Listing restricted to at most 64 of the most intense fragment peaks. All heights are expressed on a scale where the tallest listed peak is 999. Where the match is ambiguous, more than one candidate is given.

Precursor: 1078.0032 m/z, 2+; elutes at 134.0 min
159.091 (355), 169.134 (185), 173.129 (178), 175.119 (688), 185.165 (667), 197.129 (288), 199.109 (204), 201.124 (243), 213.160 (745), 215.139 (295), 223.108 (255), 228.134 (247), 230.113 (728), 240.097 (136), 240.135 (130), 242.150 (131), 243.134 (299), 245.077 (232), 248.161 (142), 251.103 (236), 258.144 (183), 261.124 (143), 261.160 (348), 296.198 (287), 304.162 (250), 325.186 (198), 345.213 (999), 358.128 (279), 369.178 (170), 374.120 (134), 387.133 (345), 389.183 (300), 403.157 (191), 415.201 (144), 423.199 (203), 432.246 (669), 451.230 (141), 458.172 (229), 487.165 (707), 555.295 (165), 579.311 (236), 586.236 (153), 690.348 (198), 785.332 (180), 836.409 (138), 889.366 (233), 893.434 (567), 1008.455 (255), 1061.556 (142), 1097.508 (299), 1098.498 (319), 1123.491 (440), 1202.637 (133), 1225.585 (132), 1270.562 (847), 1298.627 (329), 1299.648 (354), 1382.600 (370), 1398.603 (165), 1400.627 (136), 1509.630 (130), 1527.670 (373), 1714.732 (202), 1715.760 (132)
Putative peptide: VLTQWEQFDDGEQFSPTK [99%]
Formula: C97H139N23O33 | Theoretical neutral mass: 2153.9906 Da | Precursor mass error: +0.6 ppm | Matched intensity: 38% | Backbone bonds with an ion: 12 of 17 | Source protein: ORM1-like protein 2 (A0A5K4FFK7) | Residues: 82-99 | Observed mass: 2153.992 Da
Peak assignments: 248.161: y2, 345.213: y3, 432.246: y4, 579.311: y5, 836.409: y7, 893.434: y8, 1008.455: y9, 1123.491: y10, 1270.562: y11, 1398.603: y12, 1527.670: y13, 213.160: b2, 690.348: y6-NH3, 1509.630: y13-H2O, 296.198: b3-H2O, 185.165: a2, 159.091: W immonium

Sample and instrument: In terms of species, the sample is from Schistosoma mansoni. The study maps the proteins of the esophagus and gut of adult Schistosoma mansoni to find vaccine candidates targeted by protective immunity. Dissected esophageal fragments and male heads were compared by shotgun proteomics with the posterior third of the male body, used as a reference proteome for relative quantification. Sample details: material: male head; time: adult, 45 days after mouse infection; sex: male. Digested with trypsin.